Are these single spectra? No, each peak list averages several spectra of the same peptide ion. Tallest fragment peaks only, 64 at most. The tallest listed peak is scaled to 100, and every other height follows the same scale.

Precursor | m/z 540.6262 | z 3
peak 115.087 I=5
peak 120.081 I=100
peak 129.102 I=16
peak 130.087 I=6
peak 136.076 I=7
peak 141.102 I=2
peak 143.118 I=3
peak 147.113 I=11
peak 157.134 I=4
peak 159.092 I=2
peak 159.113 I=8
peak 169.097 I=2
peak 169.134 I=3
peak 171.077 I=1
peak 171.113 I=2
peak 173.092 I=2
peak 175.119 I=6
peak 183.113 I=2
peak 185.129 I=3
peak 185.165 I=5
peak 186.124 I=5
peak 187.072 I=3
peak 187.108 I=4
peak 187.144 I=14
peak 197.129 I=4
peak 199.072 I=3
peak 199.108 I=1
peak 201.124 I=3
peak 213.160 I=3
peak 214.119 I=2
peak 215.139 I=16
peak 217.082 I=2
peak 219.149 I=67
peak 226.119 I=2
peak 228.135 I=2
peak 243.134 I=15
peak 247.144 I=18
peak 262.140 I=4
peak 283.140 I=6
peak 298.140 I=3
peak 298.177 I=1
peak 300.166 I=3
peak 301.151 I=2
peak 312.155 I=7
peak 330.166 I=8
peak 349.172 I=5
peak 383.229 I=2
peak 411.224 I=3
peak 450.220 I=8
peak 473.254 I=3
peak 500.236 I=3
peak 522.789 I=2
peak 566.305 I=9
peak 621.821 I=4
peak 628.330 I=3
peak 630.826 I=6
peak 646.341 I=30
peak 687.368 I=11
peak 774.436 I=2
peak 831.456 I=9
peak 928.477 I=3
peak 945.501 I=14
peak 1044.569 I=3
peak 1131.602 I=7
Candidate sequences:
- FVLESVNGKPVTSDK	99%
Molecular formula: C72H118N18O24
Calculated monoisotopic mass: 1618.8566 Da
Cleavages seen: 12 of 14
Order not fixed by the main ion series: F1-V2, P10-V11
Matched peaks:
120.08 imm(F)
129.10 y1-H2O
130.09 y1-NH3
147.11 y1
159.11 internal SV-CO
169.10 internal SV-H2O
169.13 internal PV-CO
183.11 internal VT-H2O
185.17 internal VL-CO
186.12 internal GK
187.11 internal SV
197.13 internal PV
199.07 internal ES-H2O
201.12 internal VT
213.16 internal VL
214.12 internal VN
215.14 internal LE-CO
217.08 internal ES
219.15 a2
243.13 internal LE
247.14 b2
262.14 y2
283.14 internal SVN-H2O
298.18 internal PVT
300.17 internal NGK
301.15 internal SVN
312.16 internal LES-H2O
330.17 internal LES
349.17 y3
450.22 y4
473.25 y9^2
500.24 internal PVTSD
522.79 y10^2
566.31 y11^2
621.82 y12-H2O^2
628.33 y6-H2O
630.83 y12^2
646.34 y6
687.37 y13^2
774.44 y7
831.46 y8
928.48 y9-NH3
945.50 y9
1044.57 y10
1131.60 y11

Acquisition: Taxonomy: Escherichia coli. Fragmentation used: HCD.